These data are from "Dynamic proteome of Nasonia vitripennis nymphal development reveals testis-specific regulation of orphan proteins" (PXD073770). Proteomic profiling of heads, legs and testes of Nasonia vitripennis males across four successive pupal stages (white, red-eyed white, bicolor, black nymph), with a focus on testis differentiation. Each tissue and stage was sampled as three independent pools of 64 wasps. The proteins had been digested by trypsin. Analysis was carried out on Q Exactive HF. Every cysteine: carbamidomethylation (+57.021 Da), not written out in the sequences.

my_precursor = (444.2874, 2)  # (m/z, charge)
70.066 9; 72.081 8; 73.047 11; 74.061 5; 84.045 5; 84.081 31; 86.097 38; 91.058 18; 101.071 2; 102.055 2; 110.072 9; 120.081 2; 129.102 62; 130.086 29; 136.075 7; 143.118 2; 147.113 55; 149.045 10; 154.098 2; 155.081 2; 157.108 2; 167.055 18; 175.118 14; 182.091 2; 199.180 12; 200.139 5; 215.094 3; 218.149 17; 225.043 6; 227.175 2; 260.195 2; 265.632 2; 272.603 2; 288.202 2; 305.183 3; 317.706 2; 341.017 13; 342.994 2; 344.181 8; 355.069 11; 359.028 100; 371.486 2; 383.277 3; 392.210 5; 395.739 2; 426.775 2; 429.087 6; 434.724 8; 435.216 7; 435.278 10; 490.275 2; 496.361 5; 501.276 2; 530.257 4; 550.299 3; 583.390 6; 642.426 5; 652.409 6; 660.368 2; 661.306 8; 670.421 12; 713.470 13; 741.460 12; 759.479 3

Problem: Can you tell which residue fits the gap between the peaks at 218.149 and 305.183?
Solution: gap=87.034; residue=serine (S); residue mass=87.032

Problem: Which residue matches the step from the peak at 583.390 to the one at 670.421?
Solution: They sit 87.031 apart, and that matches serine (S) (residue mass 87.032).

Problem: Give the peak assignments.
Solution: [(147.113, "y1"), (218.149, "y2"), (305.183, "y3"), (392.210, "y4"), (383.277, "b3"), (496.361, "b4"), (583.390, "b5"), (670.421, "b6"), (741.460, "b7"), (129.102, "y1-H2O"), (130.086, "y1-NH3"), (200.139, "y2-H2O"), (652.409, "b6-H2O"), (642.426, "a6"), (713.470, "a7"), (435.278, "parent-H2O^2+"), (84.081, "imm(K-NH3)"), (86.097, "imm(L/I)")]

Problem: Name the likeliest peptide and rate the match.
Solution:
#1 RIILSSAK | 0.99

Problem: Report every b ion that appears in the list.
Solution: b3, b4, b5, b6 and b7.

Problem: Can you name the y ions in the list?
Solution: y1, y2, y3 and y4.